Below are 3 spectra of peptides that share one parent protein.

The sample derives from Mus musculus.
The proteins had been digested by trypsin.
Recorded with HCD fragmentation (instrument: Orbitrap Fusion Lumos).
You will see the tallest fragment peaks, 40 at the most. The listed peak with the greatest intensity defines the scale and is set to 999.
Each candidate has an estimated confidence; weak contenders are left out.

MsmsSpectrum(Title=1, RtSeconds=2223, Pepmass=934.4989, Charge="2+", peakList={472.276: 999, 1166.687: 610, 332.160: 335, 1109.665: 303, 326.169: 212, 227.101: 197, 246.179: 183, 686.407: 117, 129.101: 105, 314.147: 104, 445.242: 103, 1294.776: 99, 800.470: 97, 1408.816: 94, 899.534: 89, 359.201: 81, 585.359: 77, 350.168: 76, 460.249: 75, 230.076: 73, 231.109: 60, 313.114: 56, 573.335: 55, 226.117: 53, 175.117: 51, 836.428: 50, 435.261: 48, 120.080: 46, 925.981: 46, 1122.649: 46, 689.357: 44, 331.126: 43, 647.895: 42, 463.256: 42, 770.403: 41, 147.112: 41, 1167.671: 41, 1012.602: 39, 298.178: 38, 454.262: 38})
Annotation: {"y1": 175.117, "b2": 230.076, "b3-H2O": 313.114, "b3": 331.126, "y3": 359.201, "y4": 460.249, "y5": 573.335, "y12^2": 647.895, "y6": 686.407, "y7": 800.470, "y8": 899.534, "p-NH3^2": 925.981, "y9": 1012.602, "y10": 1109.665, "y11": 1166.687, "y12": 1294.776, "y13": 1408.816}
Hits:
#1 DNTENKGPIVNIITPSR, confident

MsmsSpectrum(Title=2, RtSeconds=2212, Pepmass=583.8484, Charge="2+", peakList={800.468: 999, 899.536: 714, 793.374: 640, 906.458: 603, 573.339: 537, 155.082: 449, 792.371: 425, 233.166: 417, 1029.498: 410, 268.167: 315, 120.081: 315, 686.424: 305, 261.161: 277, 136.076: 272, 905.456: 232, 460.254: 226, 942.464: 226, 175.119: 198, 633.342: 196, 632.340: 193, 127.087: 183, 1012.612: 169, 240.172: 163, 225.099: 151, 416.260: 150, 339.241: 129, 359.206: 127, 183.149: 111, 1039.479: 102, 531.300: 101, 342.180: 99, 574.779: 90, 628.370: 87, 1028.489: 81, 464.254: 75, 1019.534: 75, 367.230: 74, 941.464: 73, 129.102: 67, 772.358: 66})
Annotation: {"a2": 127.087, "b2": 155.082, "y1": 175.119, "a3": 240.172, "b3": 268.167, "y3-NH3": 342.180, "y3": 359.206, "y4": 460.254, "b5-NH3": 464.254, "y5": 573.339, "y6": 686.424, "y7": 800.468, "y8": 899.536, "y9": 1012.612}
Hits:
#1 GPIVNIITPSR, confident

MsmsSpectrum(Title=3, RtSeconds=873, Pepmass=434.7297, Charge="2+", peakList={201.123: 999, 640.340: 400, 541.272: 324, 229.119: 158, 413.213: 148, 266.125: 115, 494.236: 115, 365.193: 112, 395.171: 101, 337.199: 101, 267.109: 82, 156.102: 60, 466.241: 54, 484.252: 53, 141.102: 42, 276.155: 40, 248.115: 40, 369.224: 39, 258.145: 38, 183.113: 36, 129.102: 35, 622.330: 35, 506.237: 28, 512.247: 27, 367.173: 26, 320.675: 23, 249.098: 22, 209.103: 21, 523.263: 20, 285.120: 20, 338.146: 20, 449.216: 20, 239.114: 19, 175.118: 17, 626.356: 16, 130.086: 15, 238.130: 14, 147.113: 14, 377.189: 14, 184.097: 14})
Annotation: {"y1-H2O": 129.102, "y1-NH3": 130.086, "y1": 147.113, "a2": 201.123, "int AH": 209.103, "b2": 229.119, "int HE-CO": 239.114, "int HE-H2O": 249.098, "y2-H2O": 258.145, "int GAH": 266.125, "int HE": 267.109, "y2": 276.155, "y6^2": 320.675, "int AHE": 338.146, "int VGAH": 365.193, "y3": 413.213, "y4-H2O": 466.241, "y4": 484.252, "y5-H2O": 523.263, "y5": 541.272, "y6-H2O": 622.330, "y6": 640.340}
Hits:
#1 DIVGAHEK, confident

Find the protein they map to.
Kynureninase (Kynu, Q9CXF0).

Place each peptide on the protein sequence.
DIVGAHEK (122-129), DNTENKGPIVNIITPSR (379-395), GPIVNIITPSR (385-395).

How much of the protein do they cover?
5% of the protein: 25 of 464 residues.